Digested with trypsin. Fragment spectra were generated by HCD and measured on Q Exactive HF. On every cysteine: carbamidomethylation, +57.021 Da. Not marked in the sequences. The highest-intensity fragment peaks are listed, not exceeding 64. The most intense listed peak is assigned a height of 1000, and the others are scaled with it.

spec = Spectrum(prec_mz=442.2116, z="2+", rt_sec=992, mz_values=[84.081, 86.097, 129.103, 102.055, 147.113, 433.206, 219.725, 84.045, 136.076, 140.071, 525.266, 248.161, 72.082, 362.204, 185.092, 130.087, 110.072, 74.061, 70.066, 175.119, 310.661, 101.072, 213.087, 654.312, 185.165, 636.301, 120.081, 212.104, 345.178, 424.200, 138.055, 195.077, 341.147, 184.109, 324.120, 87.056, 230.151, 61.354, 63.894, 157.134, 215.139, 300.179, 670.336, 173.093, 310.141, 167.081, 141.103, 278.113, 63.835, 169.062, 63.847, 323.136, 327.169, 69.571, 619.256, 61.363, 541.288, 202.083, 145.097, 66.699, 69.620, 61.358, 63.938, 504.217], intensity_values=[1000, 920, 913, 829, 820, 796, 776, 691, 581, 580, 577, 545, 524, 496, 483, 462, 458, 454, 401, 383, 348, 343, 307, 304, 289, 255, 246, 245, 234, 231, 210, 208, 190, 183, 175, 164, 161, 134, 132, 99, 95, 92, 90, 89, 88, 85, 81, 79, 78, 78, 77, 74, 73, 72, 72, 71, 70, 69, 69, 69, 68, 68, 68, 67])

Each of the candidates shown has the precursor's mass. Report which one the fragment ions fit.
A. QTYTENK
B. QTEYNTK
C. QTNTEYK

Best fit: B

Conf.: 99%
Peak assignments: {"74.061": "imm T", "84.045": "imm E-H2O", "84.081": "imm K-NH3", "87.056": "imm N", "101.072": "a1", "102.055": "imm E", "129.103": "y1-H2O", "130.087": "y1-NH3", "136.076": "imm Y", "147.113": "y1", "212.104": "b2-H2O", "213.087": "b2-NH3", "230.151": "y2-H2O", "248.161": "y2", "341.147": "b3-H2O", "345.178": "y3-NH3", "362.204": "y3", "433.206": "parent-H2O++", "525.266": "y4", "636.301": "y5-H2O", "654.312": "y5"}